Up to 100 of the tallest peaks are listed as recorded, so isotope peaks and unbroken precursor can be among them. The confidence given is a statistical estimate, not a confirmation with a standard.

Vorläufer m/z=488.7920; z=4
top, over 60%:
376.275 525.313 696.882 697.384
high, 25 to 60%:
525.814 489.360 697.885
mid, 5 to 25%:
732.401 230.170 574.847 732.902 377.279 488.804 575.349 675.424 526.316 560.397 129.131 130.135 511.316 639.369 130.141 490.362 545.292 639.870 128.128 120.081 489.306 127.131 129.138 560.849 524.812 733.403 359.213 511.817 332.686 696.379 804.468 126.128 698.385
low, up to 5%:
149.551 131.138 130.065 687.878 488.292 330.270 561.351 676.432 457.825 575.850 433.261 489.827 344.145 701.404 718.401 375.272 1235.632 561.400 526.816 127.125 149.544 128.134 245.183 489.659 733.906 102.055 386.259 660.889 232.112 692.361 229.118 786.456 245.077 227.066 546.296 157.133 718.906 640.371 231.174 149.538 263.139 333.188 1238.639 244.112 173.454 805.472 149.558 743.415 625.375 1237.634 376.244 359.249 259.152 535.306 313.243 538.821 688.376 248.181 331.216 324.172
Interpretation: [+229.1629]-EWFK[+229.1629]VEDAIK[+229.1629]
Match probability: 0.99
Modifications: a TMT 6/10/11-plex tag on the N-terminus, a TMT 6/10/11-plex tag on K4 and a TMT 6/10/11-plex tag on K10; Theoretical neutral mass: 1951.1387 Da; Bonds covered: 9 of 9; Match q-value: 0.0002; Observed mass: 1951.139 Da; Stretches of unproven order: none
Labelled peaks:
376.275 y1
525.313 b4(2+)
696.882 b7(2+)
697.384 b7(2+) M+1
525.814 b4(2+) M+1
697.885 b7(2+) M+2
732.401 b8(2+)
230.170 intact tag
574.847 b5(2+)
732.902 b8(2+) M+1
377.279 y1 M+1
575.349 b5(2+) M+1
675.424 y4
526.316 b4(2+) M+2
560.397 y3
129.131 tag reporter
130.135 tag reporter
639.369 b6(2+)
130.141 tag reporter
545.292 b2
639.870 b6(2+) M+1
128.128 tag reporter
120.081 imm F
127.131 tag reporter
129.138 tag reporter
733.403 b8(2+) M+2
359.213 b1
804.468 y5
126.128 tag reporter
698.385 b7(2+) M+3
131.138 tag reporter
687.878 b7-H2O(2+)
676.432 y4 M+1
575.850 b5(2+) M+2
344.145 internal VED
701.404 internal K[+229.1629]VED
561.400 y3 M+1
526.816 b4(2+) M+3
127.125 tag reporter
128.134 tag reporter
245.183 y2(2+)
733.906 b8(2+) M+3
102.055 imm E
692.361 b3
229.118 internal VE
786.456 y5-H2O
245.077 internal ED
227.066 internal ED-H2O
546.296 b2 M+1
640.371 b6(2+) M+2
231.174 intact tag M+1
805.472 y5 M+1
359.249 y1-NH3
688.376 b7-H2O(2+) M+1
331.216 a1

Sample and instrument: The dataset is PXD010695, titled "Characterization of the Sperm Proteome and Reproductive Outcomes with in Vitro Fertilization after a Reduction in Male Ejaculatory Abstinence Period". Species: Homo sapiens. Proteolysis was carried out with trypsin. Peptides were fragmented with HCD and the spectra were recorded on Orbitrap Fusion.